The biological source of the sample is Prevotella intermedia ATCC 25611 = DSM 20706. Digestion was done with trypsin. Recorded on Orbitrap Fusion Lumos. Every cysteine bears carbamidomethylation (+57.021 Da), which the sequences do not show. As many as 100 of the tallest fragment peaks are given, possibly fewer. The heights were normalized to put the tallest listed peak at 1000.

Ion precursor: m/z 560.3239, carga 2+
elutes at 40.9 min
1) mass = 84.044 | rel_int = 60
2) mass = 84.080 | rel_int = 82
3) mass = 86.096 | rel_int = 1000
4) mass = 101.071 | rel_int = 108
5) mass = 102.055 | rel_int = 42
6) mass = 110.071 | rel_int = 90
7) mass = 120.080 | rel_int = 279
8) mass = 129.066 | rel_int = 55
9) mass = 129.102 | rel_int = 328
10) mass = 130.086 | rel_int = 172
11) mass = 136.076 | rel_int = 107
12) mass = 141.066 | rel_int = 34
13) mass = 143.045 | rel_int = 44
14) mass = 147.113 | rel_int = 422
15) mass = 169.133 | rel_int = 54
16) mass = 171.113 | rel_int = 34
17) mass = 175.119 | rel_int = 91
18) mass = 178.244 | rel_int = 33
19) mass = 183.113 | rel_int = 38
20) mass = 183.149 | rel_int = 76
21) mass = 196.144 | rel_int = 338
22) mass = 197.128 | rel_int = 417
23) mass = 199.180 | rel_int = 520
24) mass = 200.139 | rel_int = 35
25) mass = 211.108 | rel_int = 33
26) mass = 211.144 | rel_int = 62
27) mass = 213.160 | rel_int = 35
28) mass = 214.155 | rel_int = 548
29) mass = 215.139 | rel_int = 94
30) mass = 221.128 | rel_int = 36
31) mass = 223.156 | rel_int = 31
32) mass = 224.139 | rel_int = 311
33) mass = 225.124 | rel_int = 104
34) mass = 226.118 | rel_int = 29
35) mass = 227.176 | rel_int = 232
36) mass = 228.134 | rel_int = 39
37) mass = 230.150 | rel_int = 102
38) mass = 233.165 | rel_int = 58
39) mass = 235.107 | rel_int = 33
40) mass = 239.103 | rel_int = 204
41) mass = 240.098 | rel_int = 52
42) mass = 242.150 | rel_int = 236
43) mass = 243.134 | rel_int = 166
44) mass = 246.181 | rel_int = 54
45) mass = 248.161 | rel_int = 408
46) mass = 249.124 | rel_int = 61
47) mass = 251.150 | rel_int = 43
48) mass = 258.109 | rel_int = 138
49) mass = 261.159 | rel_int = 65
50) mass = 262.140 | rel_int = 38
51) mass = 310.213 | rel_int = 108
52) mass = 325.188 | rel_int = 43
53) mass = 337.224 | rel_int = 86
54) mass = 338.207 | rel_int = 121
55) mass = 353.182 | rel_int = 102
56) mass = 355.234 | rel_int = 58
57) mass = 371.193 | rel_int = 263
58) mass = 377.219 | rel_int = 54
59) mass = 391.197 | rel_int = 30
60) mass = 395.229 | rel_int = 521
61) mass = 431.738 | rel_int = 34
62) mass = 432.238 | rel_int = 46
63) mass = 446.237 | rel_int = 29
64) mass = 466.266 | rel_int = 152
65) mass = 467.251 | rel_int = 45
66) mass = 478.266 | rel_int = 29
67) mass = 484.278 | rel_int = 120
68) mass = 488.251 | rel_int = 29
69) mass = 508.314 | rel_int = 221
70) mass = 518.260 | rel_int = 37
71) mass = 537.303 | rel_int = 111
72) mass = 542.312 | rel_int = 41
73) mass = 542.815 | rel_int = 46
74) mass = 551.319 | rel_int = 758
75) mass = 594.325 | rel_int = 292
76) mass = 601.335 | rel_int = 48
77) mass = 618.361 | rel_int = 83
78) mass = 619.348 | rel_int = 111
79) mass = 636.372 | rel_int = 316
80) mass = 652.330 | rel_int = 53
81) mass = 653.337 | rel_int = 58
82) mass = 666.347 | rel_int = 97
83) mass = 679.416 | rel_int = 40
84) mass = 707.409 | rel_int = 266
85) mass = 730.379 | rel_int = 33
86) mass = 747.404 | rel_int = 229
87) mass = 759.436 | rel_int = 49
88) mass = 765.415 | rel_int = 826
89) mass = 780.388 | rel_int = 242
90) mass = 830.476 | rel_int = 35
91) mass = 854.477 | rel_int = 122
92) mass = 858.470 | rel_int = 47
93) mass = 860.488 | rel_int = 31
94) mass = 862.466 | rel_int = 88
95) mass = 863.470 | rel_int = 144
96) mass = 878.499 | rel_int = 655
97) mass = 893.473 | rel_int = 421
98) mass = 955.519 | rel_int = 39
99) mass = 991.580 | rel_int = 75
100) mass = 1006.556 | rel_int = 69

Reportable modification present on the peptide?
No, there is none to report.

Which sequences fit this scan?
1. QLIEQIFTK	99%

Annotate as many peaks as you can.
86.096	Imm-L/I
765.415	y6
551.319	parent-H2O++
878.499	y7
214.155	a2
395.229	y3
147.113	y1
248.161	y2
129.102	y1-H2O
636.372	y5
224.139	b2-H2O
594.325	b5-H2O
120.080	Imm-F
707.409	b6-H2O
371.193	internal IEQ
242.150	b2
747.404	y6-H2O
508.314	y4
130.086	y1-NH3
243.134	internal IE
466.266	b4-H2O
258.109	internal EQ
854.477	b7-H2O
338.207	b3-NH3
484.278	b4
619.348	y5-NH3
101.071	a1
225.124	b2-NH3
230.150	y2-H2O
353.182	internal IEQ-H2O
215.139	internal IE-CO
337.224	b3-H2O
618.361	y5-H2O
84.080	Imm-K-NH3
991.580	y8
261.159	internal IF
249.124	internal FT
84.044	Imm-E-H2O
355.234	b3
233.165	internal IF-CO
377.219	y3-H2O
240.098	internal EQ-H2O
467.251	b4-NH3
102.055	Imm-E
955.519	b8-H2O
518.260	internal EQIF
221.128	internal FT-CO
860.488	y7-H2O
Looks chimeric with: LLLNEAGYVK (2+), giving b2 227.176, y2 246.181, y5 537.303, y6 666.347, y7 780.388, y8 893.473, y9 1006.556